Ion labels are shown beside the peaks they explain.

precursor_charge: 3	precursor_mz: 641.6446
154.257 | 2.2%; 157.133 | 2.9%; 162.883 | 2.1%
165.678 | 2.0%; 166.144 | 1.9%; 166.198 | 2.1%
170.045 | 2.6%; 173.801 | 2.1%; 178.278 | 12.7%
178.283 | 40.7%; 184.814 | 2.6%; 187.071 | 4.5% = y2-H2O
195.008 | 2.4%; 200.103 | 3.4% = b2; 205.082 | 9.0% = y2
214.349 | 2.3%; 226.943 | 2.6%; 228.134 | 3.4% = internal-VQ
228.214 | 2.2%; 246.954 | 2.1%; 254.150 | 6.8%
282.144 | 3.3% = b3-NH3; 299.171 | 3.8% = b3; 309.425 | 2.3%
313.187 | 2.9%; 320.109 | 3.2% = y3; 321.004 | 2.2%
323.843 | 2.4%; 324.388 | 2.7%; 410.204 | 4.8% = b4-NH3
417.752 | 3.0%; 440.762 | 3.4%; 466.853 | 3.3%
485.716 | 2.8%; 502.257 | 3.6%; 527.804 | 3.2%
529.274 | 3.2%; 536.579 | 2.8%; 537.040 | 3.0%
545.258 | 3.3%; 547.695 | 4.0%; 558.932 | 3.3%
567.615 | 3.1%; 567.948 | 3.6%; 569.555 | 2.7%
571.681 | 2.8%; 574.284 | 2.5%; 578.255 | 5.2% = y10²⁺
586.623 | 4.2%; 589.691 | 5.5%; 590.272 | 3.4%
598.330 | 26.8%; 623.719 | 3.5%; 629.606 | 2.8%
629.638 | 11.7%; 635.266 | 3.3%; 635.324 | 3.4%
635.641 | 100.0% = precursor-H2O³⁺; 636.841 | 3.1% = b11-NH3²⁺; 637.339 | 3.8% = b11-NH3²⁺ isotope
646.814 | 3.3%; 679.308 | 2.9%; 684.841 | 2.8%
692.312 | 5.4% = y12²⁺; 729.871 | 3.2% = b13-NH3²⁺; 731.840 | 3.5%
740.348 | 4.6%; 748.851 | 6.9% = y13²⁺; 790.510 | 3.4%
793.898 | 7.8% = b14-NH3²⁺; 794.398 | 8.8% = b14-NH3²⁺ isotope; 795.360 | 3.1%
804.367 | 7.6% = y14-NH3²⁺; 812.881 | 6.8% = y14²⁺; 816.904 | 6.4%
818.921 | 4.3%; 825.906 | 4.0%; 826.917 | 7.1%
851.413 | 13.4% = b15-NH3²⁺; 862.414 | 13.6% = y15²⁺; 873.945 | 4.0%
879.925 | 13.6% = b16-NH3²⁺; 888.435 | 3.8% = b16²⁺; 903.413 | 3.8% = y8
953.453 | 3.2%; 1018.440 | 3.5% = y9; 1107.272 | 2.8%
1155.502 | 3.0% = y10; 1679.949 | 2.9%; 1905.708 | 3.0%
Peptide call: QAVQILDHDIRGEQDGE [99%]
PTMs: none | Matched intensity: 47% | Bonds covered: 10 of 16 | Protein: Flagellar motor switch protein FliM (fliM, P23453)

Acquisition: The sample was prepared from Bacillus subtilis subsp. subtilis str. 168. Sample details: strain: 168; material: cells, soluble proteome; treatment: in-cell crosslinking with DSSO; extract: crosslinked peptides enriched by cation exchange and size exclusion chromatography. Enzyme used for proteolysis: trypsin. Instrument = Orbitrap Fusion Lumos.